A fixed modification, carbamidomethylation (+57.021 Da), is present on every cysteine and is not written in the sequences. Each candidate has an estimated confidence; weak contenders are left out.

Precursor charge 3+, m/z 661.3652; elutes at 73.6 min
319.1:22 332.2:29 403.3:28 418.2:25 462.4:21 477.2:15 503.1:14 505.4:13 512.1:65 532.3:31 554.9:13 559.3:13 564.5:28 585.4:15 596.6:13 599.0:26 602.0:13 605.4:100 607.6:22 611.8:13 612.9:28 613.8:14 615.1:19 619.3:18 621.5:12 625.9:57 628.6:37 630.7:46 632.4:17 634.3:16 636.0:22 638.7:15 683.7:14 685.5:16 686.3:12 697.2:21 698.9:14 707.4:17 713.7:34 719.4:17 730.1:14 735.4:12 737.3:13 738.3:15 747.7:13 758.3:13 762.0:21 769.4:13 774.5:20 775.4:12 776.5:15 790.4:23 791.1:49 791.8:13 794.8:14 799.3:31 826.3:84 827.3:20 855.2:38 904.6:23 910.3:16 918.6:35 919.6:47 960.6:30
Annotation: 332.2 [y3]; 403.3 [y4]; 532.3 [y5]; 774.5 [y7]; 960.6 [y8]; 462.4 [b10^2]; 512.1 [b11^2]; 790.4 [b15^2]; 826.3 [b16^2]; 918.6 [b18^2]; 775.4 [y7 iso1]
Rank 1: ALRGANVIAGVWLEEAGQK, high, 90%
PTMs: none | Elemental formula: C88H144N26O26 | Matched intensity: 24% | Bonds covered: 7 of 18 | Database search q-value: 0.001 | Taxon: Homo sapiens | Precursor neutral mass: 1981.074 Da

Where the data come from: Taxon: Homo sapiens. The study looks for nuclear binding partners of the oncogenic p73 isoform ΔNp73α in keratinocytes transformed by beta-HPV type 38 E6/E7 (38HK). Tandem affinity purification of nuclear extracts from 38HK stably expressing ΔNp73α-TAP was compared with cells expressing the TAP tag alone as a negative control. Experimental condition: strain: 38HK (HPV38 E6/E7-transformed keratinocytes); material: nuclear protein extract; extract: tandem affinity purification (IgG then calmodulin). Digested with trypsin. Fragmentation by CID; spectra measured on LTQ Orbitrap Elite. Fragment tolerance: 0.5 m/z.